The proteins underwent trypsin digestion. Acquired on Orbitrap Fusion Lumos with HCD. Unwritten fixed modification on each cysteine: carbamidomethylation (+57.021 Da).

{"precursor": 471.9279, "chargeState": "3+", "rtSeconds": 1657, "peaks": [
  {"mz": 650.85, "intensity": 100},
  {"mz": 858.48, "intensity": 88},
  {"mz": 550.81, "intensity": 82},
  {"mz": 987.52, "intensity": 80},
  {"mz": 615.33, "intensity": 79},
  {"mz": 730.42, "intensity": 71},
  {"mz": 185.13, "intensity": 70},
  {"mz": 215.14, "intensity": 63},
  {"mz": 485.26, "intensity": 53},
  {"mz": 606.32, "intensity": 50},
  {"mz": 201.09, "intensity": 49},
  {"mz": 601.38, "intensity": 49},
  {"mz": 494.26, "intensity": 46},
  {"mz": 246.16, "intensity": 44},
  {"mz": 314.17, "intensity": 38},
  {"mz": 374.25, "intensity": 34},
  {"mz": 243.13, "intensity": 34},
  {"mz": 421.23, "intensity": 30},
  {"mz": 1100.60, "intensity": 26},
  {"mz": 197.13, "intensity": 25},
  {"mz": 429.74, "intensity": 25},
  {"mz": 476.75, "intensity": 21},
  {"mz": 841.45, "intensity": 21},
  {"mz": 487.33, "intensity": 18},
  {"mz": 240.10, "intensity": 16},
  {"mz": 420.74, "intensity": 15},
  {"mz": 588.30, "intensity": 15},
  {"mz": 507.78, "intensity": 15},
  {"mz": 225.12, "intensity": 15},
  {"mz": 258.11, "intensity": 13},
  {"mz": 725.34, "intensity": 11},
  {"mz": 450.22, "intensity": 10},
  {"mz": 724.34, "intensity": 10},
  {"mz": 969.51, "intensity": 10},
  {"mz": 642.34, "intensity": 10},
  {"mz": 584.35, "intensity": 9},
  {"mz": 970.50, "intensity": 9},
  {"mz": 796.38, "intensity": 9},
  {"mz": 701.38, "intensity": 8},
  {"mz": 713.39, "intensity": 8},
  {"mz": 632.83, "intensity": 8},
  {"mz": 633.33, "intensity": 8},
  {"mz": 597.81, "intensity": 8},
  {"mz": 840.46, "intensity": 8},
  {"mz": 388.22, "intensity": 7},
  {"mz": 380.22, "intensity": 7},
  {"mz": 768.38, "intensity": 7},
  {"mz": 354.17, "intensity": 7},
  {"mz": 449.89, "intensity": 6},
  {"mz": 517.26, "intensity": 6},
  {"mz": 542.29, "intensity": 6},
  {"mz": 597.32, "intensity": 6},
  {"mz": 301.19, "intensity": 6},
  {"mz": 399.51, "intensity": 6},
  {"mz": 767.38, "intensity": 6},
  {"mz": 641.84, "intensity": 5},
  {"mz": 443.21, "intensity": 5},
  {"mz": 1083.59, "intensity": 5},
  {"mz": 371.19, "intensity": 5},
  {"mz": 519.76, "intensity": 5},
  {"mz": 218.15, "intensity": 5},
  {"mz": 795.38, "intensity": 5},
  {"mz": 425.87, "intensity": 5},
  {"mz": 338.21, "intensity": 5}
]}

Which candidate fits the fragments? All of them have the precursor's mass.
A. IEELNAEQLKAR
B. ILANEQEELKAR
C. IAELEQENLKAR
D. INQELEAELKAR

IAELEQENLKAR, labeled C. Matched ions (b and y): 6 for A, 4 for B, 16 for C and 4 for D.

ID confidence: secure
Interpreted peaks: y2 (246.16); y3 (374.25); y4 (487.33); y5 (601.38); y5(2+) (301.19); y6 (730.42); y7 (858.48); y7(2+) (429.74); y8 (987.52); y8(2+) (494.26); y9 (1100.60); y9(2+) (550.81); y10(2+) (615.33); y11(2+) (650.85); b2 (185.13); b3 (314.17); y5-NH3 (584.35); y6-NH3 (713.39); y7-H2O (840.46); y7-NH3 (841.45); y7-H2O(2+) (420.74); y7-NH3(2+) (421.23); y8-H2O (969.51); y8-NH3 (970.50); y8-H2O(2+) (485.26); y9-NH3 (1083.59); y9-NH3(2+) (542.29); y10-H2O(2+) (606.32); y11-H2O(2+) (641.84); y11-NH3(2+) (642.34); b7-NH3 (796.38); internal AE (201.09); internal EL-CO (215.14); internal EL-H2O (225.12); internal EQ-H2O (240.10); internal EL (243.13); internal EQ (258.11); internal LEQ (371.19); internal AELE (443.21)